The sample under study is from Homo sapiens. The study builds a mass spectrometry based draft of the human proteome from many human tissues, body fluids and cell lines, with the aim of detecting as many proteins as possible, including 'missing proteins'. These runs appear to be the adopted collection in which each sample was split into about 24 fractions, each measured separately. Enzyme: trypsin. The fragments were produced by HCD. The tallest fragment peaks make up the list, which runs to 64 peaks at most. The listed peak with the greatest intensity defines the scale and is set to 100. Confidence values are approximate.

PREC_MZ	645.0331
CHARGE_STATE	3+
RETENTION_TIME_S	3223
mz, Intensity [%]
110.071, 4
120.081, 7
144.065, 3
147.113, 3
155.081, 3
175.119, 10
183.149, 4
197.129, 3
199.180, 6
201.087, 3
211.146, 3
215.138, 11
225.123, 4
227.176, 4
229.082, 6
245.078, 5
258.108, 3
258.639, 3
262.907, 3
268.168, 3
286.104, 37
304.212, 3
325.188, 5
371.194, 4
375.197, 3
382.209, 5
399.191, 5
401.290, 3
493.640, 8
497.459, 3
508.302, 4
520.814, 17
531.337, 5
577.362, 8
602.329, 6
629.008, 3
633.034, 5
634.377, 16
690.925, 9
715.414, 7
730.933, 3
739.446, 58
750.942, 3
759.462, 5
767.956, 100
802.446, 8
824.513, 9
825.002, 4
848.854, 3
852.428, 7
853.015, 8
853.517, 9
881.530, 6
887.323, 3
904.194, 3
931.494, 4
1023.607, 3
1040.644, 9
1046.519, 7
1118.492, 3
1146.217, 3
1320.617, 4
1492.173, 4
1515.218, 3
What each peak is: 767.956 (y14++), 739.446 (y13++), 286.104 (b3+), 520.814 (y9++), 634.377 (y11++), 175.119 (y1+), 853.517 (y16++ 13C), 690.925 (y12++), 824.513 (y15++), 577.362 (y10++), 853.015 (y16++), 881.530 (y17++), 199.180 (internal LL-CO), 229.082 (b2+), 382.209 (internal GPLN), 399.191 (b4+), 531.337 (y4+), 325.188 (internal PLN), 227.176 (internal LL), 371.194 (a4+), 183.149 (internal PL-CO), 268.168 (internal LGP), 1023.607 (y9-NH3+), 144.065 (a1+), 155.081 (internal GP), 201.087 (a2+), 258.108 (a3+), 211.146 (internal PL), 730.933 (y13-NH3++)
Suggested sequence: (+42.01)-EGGLGPLNIPLLADVTRR, 99%
PTMs: acetylation on the N-terminus
Formula: C85H145N25O26
Precursor neutral mass: 1932.077 Da
Residues the ladder does not order: P10-D14, V15-R17